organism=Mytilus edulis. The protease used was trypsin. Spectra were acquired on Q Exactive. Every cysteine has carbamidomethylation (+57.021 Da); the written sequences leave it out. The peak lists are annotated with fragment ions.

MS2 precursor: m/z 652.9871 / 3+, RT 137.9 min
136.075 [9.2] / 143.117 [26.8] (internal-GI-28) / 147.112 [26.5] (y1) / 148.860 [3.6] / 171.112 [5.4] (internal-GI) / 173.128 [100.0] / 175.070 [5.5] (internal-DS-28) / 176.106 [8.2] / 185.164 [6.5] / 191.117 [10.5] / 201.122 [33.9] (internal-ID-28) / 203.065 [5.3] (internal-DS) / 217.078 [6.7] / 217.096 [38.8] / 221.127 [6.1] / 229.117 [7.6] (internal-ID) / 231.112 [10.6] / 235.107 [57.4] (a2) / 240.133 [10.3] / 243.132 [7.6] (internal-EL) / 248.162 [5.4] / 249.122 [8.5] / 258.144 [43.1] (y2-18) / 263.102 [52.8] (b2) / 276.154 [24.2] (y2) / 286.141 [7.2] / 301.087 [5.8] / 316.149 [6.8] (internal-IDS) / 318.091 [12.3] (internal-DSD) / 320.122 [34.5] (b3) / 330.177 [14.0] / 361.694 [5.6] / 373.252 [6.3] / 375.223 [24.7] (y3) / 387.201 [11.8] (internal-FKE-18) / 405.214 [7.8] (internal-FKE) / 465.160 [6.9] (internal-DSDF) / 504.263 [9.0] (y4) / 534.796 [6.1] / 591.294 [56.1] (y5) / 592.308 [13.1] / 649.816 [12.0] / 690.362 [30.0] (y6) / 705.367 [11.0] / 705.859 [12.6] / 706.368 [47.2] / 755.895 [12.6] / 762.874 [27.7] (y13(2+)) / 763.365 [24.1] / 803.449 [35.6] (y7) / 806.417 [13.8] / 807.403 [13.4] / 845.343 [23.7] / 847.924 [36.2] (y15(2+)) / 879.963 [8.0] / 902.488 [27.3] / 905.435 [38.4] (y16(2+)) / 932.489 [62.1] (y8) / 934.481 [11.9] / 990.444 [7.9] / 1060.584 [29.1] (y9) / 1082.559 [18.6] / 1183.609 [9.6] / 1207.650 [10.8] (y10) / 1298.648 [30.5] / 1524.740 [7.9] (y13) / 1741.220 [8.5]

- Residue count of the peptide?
  17 residues.

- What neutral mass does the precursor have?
  The calculation (m/z − 1.00728) × 3 returns 1955.939 Da.

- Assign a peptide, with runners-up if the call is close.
  1) FDGIDSDFKELVSEVEK: 99%

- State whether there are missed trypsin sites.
  It contains 1, located after K9.

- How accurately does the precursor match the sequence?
  The calculated m/z equals 652.9861; accordingly, the error equals +1.6 ppm.

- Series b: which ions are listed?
  b2 and b3.

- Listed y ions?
  y1, y2, y3, y4, y5, y6, y7, y8, y9, y10, y13, y15 and y16.